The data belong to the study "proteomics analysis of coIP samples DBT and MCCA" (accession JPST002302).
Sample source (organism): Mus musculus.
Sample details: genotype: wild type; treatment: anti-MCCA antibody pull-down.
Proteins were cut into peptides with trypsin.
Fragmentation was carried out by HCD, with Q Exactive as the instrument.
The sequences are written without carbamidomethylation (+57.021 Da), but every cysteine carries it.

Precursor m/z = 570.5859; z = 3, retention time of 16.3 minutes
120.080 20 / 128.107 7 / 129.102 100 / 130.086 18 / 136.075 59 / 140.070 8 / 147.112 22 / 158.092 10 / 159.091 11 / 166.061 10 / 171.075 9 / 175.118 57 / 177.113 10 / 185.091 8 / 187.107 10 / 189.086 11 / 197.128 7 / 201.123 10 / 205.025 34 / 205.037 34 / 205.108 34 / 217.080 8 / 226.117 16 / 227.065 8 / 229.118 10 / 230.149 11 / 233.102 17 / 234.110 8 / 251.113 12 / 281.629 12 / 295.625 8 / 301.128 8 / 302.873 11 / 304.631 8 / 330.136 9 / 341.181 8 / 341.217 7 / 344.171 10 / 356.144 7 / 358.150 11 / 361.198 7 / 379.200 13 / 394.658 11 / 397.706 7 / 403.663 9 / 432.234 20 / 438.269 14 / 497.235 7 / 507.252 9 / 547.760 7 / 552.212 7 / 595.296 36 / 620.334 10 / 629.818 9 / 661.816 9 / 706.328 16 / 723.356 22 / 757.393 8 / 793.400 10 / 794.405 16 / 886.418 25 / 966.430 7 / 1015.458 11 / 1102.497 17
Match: (+42.01)-AHYGHSEYQYAWR
Est. probability: 85%
Next best: none
Mods: acetylation on the N-terminus | Chemical formula: C79H100N22O22 | Precursor error: -1.4 ppm | Matched intensity: 37% | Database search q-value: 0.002 | From protein: Plakophilin-2 (Pkp2, Q9CQ73) | Protein's organism: Mus musculus
Annotated peaks: 136.075 -> imm(Y), 158.092 -> y_1-NH3+, 159.091 -> imm(W), 175.118 -> y_1+, 233.102 -> b_2-H2O+, 251.113 -> b_2+, 295.625 -> b_5-H2O++, 304.631 -> b_5++, 344.171 -> y_2-NH3+, 358.150 -> internal HYG, 361.198 -> y_2+, 403.663 -> b_7-H2O++, 432.234 -> y_3+, 595.296 -> y_4+, 706.328 -> y_5-NH3+, 723.356 -> y_5+, 886.418 -> y_6+, 1015.458 -> y_7+, 1102.497 -> y_8+